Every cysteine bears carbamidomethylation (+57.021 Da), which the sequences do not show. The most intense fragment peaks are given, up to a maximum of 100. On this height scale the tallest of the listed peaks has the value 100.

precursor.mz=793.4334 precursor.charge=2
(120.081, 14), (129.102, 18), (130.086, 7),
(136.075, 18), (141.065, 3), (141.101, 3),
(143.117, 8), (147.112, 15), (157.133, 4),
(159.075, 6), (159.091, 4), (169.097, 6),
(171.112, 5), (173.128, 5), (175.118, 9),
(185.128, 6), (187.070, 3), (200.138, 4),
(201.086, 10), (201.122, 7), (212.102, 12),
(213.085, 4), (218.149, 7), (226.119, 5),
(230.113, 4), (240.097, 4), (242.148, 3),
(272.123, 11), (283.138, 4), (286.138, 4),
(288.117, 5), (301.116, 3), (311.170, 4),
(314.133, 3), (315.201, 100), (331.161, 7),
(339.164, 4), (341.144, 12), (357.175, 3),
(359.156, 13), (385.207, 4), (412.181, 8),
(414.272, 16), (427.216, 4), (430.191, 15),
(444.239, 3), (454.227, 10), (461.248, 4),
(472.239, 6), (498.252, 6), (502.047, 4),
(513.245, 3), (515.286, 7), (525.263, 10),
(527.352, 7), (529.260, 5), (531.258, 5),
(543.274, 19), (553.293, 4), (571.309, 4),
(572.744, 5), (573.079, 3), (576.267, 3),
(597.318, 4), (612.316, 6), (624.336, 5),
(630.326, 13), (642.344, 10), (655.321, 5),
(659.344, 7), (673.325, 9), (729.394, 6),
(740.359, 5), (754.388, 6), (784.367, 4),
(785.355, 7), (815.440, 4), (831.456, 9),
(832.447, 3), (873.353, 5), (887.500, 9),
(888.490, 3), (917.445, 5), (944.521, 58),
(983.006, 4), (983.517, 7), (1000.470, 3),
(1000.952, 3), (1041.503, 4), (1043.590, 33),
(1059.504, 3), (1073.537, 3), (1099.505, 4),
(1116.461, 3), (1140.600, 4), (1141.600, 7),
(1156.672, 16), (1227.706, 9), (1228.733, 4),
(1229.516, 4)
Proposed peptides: {"ASAEALVGCTVLVPAK": "secure, 99%"}
Modified residues: only the fixed ones
Precursor mass error: -1.4 ppm
Intensity explained: 60%
Fragment annotation: 315.201 is y(3), 944.521 is y(9), 1043.590 is y(10), 543.274 is b(6), 129.102 is y(1)-H2O, 414.272 is y(4), 1156.672 is y(11), 147.112 is y(1), 430.191 is b(5), 359.156 is b(4), 212.102 is b(3)-H2O, 341.144 is b(4)-H2O, 272.123 is internal AEA, 525.263 is b(6)-H2O, 201.086 is internal AE, 642.344 is b(7), 887.500 is y(8), 1227.706 is y(12), 412.181 is b(5)-H2O, 218.149 is y(2), 331.161 is a(4), 130.086 is y(1)-NH3, 527.352 is y(5), 201.122 is y(2)-NH3, 185.128 is internal AL, 159.075 is b(2), 169.097 is internal PA, 288.117 is internal SAE, 624.336 is b(7)-H2O, 157.133 is internal AL-CO, 230.113 is b(3), 200.138 is y(2)-H2O, 1041.503 is b(11)-H2O, 385.207 is internal AEAL, 141.101 is internal PA-CO, 141.065 is b(2)-H2O, 1059.504 is b(11)

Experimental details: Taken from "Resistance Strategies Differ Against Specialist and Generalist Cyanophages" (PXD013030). Recorded for this sample: organism: Synechococcus; treatment: cyanophage infection. The digestion used trypsin. The instrument was Q Exactive, and the fragmentation method was HCD.